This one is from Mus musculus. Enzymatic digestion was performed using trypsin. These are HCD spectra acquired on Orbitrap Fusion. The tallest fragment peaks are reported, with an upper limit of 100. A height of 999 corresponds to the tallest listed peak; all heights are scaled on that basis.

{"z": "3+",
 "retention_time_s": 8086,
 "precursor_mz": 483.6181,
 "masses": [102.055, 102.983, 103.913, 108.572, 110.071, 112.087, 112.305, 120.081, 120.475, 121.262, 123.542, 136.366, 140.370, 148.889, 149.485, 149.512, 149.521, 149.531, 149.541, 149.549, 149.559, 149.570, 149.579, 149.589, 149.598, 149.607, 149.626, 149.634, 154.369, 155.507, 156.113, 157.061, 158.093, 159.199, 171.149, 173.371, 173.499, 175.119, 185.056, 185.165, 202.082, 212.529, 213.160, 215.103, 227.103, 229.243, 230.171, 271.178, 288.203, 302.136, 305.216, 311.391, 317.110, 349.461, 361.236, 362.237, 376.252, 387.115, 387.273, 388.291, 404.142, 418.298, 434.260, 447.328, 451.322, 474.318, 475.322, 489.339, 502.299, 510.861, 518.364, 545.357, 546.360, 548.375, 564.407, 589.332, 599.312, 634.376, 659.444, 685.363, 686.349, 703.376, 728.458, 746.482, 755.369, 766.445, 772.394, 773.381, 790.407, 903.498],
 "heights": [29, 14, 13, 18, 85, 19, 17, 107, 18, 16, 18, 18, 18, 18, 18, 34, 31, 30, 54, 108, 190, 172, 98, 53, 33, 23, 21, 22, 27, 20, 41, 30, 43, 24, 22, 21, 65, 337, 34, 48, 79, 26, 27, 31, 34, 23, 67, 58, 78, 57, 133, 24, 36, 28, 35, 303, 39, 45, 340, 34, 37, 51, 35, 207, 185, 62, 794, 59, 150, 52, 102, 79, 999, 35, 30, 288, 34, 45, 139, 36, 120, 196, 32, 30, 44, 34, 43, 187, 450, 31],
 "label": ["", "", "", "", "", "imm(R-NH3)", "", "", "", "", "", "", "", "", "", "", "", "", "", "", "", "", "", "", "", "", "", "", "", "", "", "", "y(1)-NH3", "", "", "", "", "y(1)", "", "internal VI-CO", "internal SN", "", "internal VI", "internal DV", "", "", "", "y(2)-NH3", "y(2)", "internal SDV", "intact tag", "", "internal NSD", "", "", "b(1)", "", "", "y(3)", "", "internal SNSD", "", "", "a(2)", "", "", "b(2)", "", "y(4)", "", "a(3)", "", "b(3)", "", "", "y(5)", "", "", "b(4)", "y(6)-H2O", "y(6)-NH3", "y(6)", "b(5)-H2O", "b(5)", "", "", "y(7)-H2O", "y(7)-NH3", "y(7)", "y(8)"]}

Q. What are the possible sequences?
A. (tmtpro)-GLALSNSDVIR
Estimated confidence: 0.99
Alternative assignments: none